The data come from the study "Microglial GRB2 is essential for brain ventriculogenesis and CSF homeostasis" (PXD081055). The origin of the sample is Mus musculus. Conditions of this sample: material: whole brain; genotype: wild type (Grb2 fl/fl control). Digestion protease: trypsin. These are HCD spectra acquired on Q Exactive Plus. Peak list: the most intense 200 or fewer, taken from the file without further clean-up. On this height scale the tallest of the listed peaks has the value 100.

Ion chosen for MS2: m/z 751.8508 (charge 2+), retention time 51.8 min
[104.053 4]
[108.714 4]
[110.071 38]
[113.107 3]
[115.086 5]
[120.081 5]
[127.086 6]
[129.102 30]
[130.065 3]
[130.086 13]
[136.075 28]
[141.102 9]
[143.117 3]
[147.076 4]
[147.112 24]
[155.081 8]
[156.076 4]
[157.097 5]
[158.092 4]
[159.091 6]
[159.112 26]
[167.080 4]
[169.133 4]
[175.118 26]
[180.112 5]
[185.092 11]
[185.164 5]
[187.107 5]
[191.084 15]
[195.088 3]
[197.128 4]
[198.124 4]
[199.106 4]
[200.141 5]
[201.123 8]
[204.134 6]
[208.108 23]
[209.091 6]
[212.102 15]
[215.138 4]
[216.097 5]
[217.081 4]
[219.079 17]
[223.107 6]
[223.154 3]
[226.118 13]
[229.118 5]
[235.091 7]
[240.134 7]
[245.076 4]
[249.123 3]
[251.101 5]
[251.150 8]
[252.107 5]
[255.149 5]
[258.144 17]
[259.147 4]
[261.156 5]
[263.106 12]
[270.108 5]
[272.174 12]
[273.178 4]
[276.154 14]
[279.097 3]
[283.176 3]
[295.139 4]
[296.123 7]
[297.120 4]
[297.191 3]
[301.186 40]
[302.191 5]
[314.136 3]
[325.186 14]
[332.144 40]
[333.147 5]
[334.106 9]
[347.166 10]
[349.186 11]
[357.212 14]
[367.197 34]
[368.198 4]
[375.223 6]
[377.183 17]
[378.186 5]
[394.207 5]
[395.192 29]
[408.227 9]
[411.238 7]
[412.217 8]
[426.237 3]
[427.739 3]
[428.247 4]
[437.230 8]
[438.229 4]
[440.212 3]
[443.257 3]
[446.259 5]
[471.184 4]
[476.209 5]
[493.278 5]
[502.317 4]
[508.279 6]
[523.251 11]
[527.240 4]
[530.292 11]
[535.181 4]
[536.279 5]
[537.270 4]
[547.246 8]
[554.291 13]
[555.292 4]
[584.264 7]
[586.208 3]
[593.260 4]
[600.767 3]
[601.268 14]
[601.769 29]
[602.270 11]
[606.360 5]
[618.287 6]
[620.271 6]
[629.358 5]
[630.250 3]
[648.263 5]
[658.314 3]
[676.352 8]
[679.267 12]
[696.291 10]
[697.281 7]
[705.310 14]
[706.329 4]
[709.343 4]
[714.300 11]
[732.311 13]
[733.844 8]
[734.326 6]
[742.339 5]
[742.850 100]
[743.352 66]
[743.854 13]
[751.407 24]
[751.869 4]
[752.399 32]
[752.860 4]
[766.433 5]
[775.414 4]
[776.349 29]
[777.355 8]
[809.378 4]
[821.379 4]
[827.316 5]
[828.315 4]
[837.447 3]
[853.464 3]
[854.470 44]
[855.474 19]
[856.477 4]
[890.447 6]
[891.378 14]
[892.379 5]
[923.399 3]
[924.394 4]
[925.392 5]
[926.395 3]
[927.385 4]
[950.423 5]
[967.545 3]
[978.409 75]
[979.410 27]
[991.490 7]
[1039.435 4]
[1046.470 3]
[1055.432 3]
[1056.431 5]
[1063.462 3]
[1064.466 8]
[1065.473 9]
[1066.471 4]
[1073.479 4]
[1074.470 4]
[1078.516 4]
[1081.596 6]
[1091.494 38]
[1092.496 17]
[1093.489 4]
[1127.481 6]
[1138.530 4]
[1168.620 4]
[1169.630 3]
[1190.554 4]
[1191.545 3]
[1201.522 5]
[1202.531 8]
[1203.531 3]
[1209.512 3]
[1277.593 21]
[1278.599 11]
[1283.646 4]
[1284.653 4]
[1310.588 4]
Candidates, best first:
#1 QPSVISDASAAEGDR: good
PTMs: none
Calculated monoisotopic mass: 1501.7009 Da
Cleavages seen: 12 of 14
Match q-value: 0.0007
Source protein: Kazrin (Kazn, Q69ZS8)
Position in protein: 320-334
Organism: Mus musculus
Neutral mass: 1501.687 Da
Peak identities: 158.092 (y1-NH3) | 175.118 (y1) | 198.124 (a2) | 208.108 (b2-H2O) | 209.091 (b2-NH3) | 226.118 (b2) | 295.139 (b3-H2O) | 296.123 (b3-NH3) | 347.166 (y3) | 394.207 (b4-H2O) | 395.192 (b4-NH3) | 412.217 (b4) | 476.209 (y4) | 508.279 (b5-NH3) | 547.246 (y5) | 618.287 (y6) | 705.310 (y7) | 709.343 (b7-H2O) | 742.850 (p-H2O^2) | 743.352 (p-H2O^2 13C) | 743.854 (p-H2O^2 13C2) | 776.349 (y8) | 777.355 (y8 13C) | 891.378 (y9) | 892.379 (y9 13C) | 978.409 (y10) | 979.410 (y10 13C) | 1073.479 (y11-H2O) | 1091.494 (y11) | 1092.496 (y11 13C) | 1138.530 (b12-H2O) | 1190.554 (y12) | 1277.593 (y13) | 1278.599 (y13 13C) | 1310.588 (b14-H2O)